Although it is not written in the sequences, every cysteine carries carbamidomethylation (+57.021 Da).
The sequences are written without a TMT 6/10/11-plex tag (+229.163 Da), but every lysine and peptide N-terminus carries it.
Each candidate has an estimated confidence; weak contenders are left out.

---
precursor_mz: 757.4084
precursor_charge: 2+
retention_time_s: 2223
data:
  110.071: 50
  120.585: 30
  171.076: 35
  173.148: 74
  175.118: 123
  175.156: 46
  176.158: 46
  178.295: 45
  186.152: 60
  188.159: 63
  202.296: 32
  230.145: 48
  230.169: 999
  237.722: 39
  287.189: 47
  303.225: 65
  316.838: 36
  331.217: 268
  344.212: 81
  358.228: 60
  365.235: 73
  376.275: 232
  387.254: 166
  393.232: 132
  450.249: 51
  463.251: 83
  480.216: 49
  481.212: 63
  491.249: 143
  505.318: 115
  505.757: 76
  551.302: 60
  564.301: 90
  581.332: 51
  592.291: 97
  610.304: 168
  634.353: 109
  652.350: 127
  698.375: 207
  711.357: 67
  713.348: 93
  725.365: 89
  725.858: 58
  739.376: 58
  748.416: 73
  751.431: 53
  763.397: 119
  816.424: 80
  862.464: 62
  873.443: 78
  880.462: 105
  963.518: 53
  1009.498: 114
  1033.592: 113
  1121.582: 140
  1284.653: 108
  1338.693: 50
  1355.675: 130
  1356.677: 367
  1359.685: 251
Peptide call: YGTTVEEEK
Probability: 0.95
Other possibilities: YGTTLDEEK, probability 0.05
Theoretical neutral mass: 1512.8077 Da | Intensity explained: 39% | Cleavages seen: 8 of 8 | Residues the ladder does not order: none
Annotated peaks (top candidate): y1 at 376.28, y2 at 505.32, y3 at 634.35, y4 at 763.40, y5 at 862.46, y6 at 963.52, y8 at 1121.58, b1 at 393.23, b2 at 450.25, b3 at 551.30, b4 at 652.35, b6 at 880.46, b7 at 1009.50, a1 at 365.24, precursor-H2O++ at 748.42, whole tag at 230.17

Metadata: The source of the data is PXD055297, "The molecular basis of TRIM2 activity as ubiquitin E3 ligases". Species in the dataset: Homo sapiens and Mus musculus. Protease: trypsin. How were the ions fragmented? By HCD.